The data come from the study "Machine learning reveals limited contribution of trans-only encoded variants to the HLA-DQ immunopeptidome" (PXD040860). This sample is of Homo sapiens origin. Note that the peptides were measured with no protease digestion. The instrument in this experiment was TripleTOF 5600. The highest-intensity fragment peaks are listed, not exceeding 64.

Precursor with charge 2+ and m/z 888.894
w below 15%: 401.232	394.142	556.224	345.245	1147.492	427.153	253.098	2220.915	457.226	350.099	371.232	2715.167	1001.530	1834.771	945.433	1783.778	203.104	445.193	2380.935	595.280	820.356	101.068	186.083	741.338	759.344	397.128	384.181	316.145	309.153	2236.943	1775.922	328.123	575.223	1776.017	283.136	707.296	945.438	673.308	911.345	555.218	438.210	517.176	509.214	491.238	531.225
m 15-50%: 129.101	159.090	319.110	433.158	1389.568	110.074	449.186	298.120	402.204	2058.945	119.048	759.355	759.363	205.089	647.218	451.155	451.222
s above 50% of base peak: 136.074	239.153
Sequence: GKSEVEEWSDM(+15.99)YTVT [fairly confident]
Modifications: oxidation on M11
Chemical formula: C76H113N17O30S
Calculated monoisotopic mass: 1775.7560 Da
Matched intensity: 26%
Protein match: Cell adhesion molecule 1 (CADM1, Q9BY67)
Residues: 188-202
Taxon: Homo sapiens
Neutral mass: 1775.773 Da
Residues the ladder does not order: G1-E4, V5-E7, S9-D10, M11-T15
What each peak is:
136.074 immonium Y
159.090 immonium W
316.145 int SEV
350.099 int SDM(+15.99)
384.181 b4-H2O
402.204 b4
445.193 int SEVE
741.338 b7-H2O
759.355 b7
820.356 b14-H2O++
945.433 b8
1147.492 b10